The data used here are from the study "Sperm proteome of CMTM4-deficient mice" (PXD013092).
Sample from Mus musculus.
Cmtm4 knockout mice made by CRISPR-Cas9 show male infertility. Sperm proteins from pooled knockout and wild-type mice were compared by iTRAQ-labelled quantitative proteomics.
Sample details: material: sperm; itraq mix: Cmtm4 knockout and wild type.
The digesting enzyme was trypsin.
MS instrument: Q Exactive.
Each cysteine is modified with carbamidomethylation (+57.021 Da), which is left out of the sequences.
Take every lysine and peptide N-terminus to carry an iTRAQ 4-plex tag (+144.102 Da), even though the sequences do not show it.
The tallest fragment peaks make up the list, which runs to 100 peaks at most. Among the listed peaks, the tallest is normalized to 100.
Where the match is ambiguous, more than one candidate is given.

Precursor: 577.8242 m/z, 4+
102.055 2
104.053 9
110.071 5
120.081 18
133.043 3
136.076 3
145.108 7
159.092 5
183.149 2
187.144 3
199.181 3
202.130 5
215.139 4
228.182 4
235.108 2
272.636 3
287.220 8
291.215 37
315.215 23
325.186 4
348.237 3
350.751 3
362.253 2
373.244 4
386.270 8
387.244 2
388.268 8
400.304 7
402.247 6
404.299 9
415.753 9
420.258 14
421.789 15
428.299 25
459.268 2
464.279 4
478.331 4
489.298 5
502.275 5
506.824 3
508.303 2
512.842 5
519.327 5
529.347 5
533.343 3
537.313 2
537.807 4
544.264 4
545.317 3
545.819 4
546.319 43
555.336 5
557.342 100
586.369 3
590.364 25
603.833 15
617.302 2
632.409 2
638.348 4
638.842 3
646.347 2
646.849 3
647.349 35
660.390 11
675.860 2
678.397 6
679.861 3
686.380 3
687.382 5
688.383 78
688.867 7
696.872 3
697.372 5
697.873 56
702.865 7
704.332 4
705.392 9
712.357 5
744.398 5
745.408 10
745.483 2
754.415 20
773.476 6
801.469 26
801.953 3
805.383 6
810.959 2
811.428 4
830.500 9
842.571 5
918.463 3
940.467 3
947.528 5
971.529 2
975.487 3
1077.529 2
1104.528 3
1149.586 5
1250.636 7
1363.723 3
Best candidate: GIIEMLLTSDNKDGLEK [99%]
Molecular formula: C92[13C]9H174N23[15N]3O32S
Error: -1.9 ppm
Backbone bonds with an ion: 16 of 16
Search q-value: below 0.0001
Taxon: Mus musculus
Order not shown by the fragments: none
Assigned peaks:
102.055,imm. E
104.053,imm. M
145.108,tag ion
187.144,LT-CO internal
202.130,b1+
215.139,LT internal
287.220,a2+
291.215,y1+
315.215,b2+
400.304,a3+
402.247,y2-H2O+
420.258,y2+
428.299,b3+
489.298,y6++
502.275,DNK internal
529.347,a4+
533.343,y3+
537.313,y7-H2O++
537.807,y7-NH3++
546.319,y7++
557.342,b4+
590.364,y4+
603.833,y8++
617.302,DNKD internal
638.348,y9-H2O++
638.842,y9-NH3++
647.349,y9++
660.390,a5+
687.382,y5-H2O+
688.383,b5+
688.867,y10-H2O++
697.873,y10++
705.392,y5+
745.408,y11-H2O++
754.415,y11++
773.476,a6+
801.469,b6+
801.953,y12-H2O++
810.959,y12++